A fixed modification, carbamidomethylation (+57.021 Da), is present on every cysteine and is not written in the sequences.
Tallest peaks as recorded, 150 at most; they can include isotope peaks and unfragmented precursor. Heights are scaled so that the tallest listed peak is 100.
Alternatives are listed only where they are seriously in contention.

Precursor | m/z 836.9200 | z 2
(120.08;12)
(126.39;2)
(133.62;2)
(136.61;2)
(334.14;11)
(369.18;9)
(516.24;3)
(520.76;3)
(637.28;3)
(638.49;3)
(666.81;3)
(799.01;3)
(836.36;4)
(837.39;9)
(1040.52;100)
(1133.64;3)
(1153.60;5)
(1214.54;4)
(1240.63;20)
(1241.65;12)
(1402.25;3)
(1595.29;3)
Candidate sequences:
#1 ADFVSLPSNYGYLAR (0.90)
Modifications: none; Molecular formula: C77H113N19O23; Precursor mass error: -0.1 ppm; Bonds covered: 4 of 14
Fragment ions:
120.08 → imm. F
334.14 → b3
520.76 → y9^2
1040.52 → y9
1153.60 → y10
1240.63 → y11

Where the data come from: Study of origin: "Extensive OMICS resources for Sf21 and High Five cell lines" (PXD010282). Organisms in this study: Spodoptera frugiperda and Trichoplusia ni. Sample conditions: strain: High Five; material: cells; extract: tryptic peptides, high pH reversed-phase prefractionated; method: MaxQuant Andromeda peak list, HCD FTMS. Proteins were proteolysed with trypsin. These are deconvoluted peaks, so an ion of higher charge, the precursor included, can appear at its 1+ m/z.